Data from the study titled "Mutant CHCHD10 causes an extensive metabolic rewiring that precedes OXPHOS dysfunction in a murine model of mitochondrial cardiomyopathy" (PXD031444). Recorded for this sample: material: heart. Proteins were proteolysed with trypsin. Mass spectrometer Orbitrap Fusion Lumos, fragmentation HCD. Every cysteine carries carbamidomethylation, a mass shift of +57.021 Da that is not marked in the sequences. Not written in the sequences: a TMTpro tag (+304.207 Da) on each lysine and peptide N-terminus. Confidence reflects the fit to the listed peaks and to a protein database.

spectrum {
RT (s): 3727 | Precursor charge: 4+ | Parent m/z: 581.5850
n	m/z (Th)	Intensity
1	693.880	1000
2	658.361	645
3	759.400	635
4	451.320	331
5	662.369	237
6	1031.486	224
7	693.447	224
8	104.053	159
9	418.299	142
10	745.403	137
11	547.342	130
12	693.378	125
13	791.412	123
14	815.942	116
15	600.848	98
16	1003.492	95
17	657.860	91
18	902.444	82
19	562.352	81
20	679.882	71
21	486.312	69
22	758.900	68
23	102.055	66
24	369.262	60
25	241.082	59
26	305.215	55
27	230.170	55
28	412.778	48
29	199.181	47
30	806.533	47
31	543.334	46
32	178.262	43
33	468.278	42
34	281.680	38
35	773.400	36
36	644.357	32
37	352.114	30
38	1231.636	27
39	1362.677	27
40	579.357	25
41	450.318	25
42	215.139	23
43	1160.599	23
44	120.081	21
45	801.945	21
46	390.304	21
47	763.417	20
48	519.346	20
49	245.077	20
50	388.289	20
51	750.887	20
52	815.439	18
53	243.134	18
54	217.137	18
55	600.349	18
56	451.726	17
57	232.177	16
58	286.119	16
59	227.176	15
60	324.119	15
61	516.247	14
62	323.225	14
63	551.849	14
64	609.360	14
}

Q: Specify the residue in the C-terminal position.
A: Lysine, symbol K.

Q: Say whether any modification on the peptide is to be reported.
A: Nope.

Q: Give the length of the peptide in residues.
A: Peptide length = 12 residues.

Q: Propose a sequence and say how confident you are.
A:
#1 KSFNDDAMLIEK 99%

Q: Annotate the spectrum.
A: 693.880 b7++; 658.361 b6++; 759.400 b8++; 451.320 y1; 693.447 y3; 104.053 Imm-M; 815.942 b9++; 600.848 b5++; 562.352 y2-H2O; 486.312 b3++; 102.055 Imm-E; 369.262 b1++; 305.215 cleaved tag; 412.778 b2++; 199.181 int. LI-CO; 806.533 y4; 543.334 b4++; 281.680 y2-H2O++; 215.139 int. IE-CO; 120.081 Imm-F; 750.887 b8-NH3++; 243.134 int. IE; 227.176 int. LI